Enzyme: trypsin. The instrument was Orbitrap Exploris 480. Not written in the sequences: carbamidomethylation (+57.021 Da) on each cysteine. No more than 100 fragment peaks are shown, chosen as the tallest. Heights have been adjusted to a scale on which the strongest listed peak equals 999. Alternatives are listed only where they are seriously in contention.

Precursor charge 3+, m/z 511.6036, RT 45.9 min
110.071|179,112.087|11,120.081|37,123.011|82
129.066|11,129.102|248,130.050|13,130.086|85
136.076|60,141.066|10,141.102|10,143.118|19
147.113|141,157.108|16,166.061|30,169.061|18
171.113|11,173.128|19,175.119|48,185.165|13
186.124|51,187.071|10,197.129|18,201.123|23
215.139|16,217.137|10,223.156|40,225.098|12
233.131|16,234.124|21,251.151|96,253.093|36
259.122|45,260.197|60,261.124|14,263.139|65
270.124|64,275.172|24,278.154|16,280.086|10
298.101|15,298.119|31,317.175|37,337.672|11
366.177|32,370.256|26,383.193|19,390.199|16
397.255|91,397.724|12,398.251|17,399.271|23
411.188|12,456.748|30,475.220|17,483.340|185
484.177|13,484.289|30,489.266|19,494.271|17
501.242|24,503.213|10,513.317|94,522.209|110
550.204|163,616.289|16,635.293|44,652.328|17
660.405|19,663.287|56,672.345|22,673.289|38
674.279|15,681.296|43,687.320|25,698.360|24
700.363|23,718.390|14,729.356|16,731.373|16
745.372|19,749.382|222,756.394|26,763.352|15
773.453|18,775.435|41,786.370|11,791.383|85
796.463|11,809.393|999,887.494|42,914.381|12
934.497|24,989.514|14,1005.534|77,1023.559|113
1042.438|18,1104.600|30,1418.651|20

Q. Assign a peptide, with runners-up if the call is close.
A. EGEIVAGKPYVDGAK [99%]

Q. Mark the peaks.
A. y1-H2O at 129.102 | y1-NH3 at 130.086 | Imm-Y at 136.076 | y1 at 147.113 | b2-H2O at 169.061 | b2 at 187.071 | y2-NH3 at 201.123 | y3 at 275.172 | b3-H2O at 298.101 | y4 at 390.199 | b4-H2O at 411.188 | y5 at 489.266 | y10-H2O^2 at 494.271 | y6 at 652.328 | y7-H2O at 731.373 | y7 at 749.382 | y9 at 934.497 | y10 at 1005.534 | y11 at 1104.600